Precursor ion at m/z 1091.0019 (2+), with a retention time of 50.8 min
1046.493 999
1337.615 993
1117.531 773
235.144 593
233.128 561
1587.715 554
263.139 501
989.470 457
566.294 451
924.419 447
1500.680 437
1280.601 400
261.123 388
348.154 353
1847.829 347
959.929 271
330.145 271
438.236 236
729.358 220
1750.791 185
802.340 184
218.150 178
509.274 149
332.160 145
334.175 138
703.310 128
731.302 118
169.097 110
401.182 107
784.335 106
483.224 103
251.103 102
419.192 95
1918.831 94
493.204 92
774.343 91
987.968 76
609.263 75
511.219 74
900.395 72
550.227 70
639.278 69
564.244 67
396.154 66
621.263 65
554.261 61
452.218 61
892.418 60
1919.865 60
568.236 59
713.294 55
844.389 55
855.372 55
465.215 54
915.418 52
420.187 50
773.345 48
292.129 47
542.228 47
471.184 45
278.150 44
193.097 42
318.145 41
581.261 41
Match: YVAPYSYGYAGPYYGAGYAK (confidence 99%)
Mods: none; Formula: C107H137N21O29; Calculated monoisotopic mass: 2179.9891 Da; Precursor mass error: +0.1 ppm; Share of listed intensity explained: 84%; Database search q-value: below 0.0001; Organism: Diaphorina citri; Precursor neutral mass: 2179.989 Da; Residues the ladder does not order: Y1-V2, G17-Y18, A19-K20
Fragment assignments: 169.097 is int(AP) | 218.150 is y2 | 233.128 is int(PY-CO) | 235.144 is a2 | 251.103 is int(YS) | 261.123 is int(PY) | 263.139 is b2 | 292.129 is int(GYA) | 318.145 is int(GPY) | 330.145 is int(PYS-H2O) | 332.160 is int(APY) | 334.175 is b3 | 348.154 is int(PYS) | 419.192 is int(APYS) | 438.236 is y4 | 509.274 is y5 | 511.219 is int(PYSY) | 566.294 is y6 | 568.236 is int(PYSYG) | 609.263 is int(PYYGAG) | 729.358 is y7 | 731.302 is int(PYSYGY) | 844.389 is b7 | 892.418 is y8 | 915.418 is y17-H2O++ | 924.419 is y17++ | 959.929 is y18++ | 989.470 is y9 | 1046.493 is y10 | 1117.531 is y11 | 1280.601 is y12 | 1337.615 is y13 | 1500.680 is y14 | 1587.715 is y15 | 1750.791 is y16 | 1847.829 is y17

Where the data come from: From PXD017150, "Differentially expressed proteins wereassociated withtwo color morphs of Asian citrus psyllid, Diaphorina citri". The sample is from Diaphorina citri. Proteins were cut into peptides with trypsin. Spectra were acquired on Q Exactive.